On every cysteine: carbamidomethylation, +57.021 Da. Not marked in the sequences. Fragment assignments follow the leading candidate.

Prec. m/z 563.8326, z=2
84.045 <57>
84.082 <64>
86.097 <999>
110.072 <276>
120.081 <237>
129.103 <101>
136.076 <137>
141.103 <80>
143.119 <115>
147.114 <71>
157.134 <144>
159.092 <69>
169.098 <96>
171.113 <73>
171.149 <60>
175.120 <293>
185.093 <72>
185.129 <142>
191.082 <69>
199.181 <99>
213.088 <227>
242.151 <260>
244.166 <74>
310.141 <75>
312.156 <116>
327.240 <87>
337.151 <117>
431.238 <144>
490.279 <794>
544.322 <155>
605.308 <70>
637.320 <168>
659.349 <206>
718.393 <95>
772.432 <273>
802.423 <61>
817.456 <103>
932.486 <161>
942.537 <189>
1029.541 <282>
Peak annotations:
  175.120 y1+ +R
  431.238 y5+
  544.322 y6+ +I
  659.349 y7+ +D
  772.432 y8+ +L
  942.537 y10+ +GL
  185.129 b2+ +LA
  242.151 b3+ +G
  157.134 a2+
  143.119 GL-CO internal
  171.113 GL internal
  86.097 immonium L/I
Match: LAGLLDIAAGGR
Probability: 0.99
Mods: none | Chemical formula: C49H87N15O15 | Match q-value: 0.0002 | Source protein: HTH-type transcriptional repressor DasR (dasR, A0ABY3YYL2) | Species: Streptomyces rimosus | Measured neutral mass: 1125.651 Da | Stretches of unproven order: L1-A2, A8-G11

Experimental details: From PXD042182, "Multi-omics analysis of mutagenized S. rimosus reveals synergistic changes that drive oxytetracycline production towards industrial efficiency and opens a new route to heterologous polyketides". The biological source of the sample is Streptomyces rimosus subsp. rimosus. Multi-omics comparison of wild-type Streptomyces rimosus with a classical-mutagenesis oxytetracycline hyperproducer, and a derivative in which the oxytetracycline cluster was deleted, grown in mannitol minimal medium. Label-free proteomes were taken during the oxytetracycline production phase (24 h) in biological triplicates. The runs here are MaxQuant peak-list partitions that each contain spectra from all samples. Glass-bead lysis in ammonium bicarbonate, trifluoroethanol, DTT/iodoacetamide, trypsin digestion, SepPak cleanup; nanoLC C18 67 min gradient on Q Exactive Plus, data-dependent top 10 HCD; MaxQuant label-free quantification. The sample: material: cells. Protease for the digest: trypsin. These are deconvoluted peaks, so an ion of higher charge, the precursor included, can appear at its 1+ m/z.